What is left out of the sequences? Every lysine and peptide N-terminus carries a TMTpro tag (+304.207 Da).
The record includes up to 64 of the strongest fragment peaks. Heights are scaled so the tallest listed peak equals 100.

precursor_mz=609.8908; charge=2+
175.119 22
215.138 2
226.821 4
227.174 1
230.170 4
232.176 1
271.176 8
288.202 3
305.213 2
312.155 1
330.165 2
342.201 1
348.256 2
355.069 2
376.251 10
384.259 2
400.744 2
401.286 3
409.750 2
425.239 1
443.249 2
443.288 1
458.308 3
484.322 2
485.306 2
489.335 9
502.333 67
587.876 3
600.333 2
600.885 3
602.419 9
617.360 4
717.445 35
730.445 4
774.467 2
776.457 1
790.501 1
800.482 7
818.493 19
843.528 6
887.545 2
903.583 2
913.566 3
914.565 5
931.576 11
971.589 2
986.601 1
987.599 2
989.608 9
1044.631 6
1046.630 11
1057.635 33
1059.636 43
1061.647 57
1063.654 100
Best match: ALLDTLLR
Assignment confidence: almost certain, 99%
Mods: only the fixed ones
Calculated mass: 1217.7668 Da
Error: +0.2 ppm
Matched intensity: 45%
Cleavages seen: 7 of 7
Fragment annotation:
175.119 22 y1
215.138 2 internal TL
226.821 4 ?
227.174 1 internal LL
230.170 4 ?
232.176 1 ?
271.176 8 y2-NH3
288.202 3 y2
305.213 2 whole tag
312.155 1 internal LDT-H2O
330.165 2 internal LDT
342.201 1 internal LLD
348.256 2 a1
355.069 2 ?
376.251 10 b1
384.259 2 y3-NH3
400.744 2 ?
401.286 3 y3
409.750 2 ?
425.239 1 ?
443.249 2 internal LLDT
443.288 1 ?
458.308 3 ?
484.322 2 y4-H2O
485.306 2 y4-NH3
489.335 9 b2
502.333 67 y4
587.876 3 ?
600.333 2 y5-NH3
600.885 3 precursor-H2O++
602.419 9 b3
617.360 4 y5
717.445 35 b4
730.445 4 y6
774.467 2 ?
776.457 1 ?
790.501 1 a5
800.482 7 b5-H2O
818.493 19 b5
843.528 6 y7
887.545 2 ?
903.583 2 a6
913.566 3 b6-H2O
914.565 5 ?
931.576 11 b6
971.589 2 ?
986.601 1 ?
987.599 2 ?
989.608 9 ?
1044.631 6 ?
1046.630 11 ?
1057.635 33 ?
1059.636 43 ?
1061.647 57 ?
1063.654 100 ?

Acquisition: The proteins underwent trypsin digestion. The peptides were measured on Orbitrap Fusion Lumos.